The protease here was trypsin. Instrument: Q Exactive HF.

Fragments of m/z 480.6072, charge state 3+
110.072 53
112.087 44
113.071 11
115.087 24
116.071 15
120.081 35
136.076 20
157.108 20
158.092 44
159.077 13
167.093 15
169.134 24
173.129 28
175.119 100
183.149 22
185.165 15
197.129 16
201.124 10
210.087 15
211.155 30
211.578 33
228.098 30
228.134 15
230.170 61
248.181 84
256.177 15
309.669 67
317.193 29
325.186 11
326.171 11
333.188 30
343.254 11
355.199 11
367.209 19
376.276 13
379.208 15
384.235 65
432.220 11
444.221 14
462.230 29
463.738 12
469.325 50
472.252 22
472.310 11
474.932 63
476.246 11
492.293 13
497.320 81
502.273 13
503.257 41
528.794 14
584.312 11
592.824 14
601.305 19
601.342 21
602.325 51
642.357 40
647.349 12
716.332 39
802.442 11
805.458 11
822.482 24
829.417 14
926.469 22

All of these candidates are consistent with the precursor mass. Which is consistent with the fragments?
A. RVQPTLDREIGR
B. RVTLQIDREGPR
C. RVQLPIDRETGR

The answer is RVQLPIDRETGR, option C. For the b and y ions, the match counts are 6 for A, 4 for B and 12 for C.

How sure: high
Ion assignments: 175.12 y1, 497.32 b4, 309.67 y5²⁺, 384.24 b3, 474.93 precursor-NH3³⁺, 469.33 a4, 158.09 y1-NH3, 112.09 imm(R-NH3), 642.36 y11²⁺, 716.33 y6-NH3, 120.08 b2-NH3²⁺, 333.19 y3, 462.23 y4, 822.48 b7, 472.25 y8²⁺, 926.47 y8-NH3, 157.11 y1-H2O, 367.21 b3-NH3, 601.31 y5-NH3, 228.13 internal VQ, 256.18 b2, 528.79 y9²⁺, 829.42 y7-NH3, 592.82 y10²⁺, 444.22 y4-H2O, 159.08 internal TG, 463.74 y8-NH3²⁺, 326.17 internal PID, 805.46 b7-NH3, 584.31 y10-NH3²⁺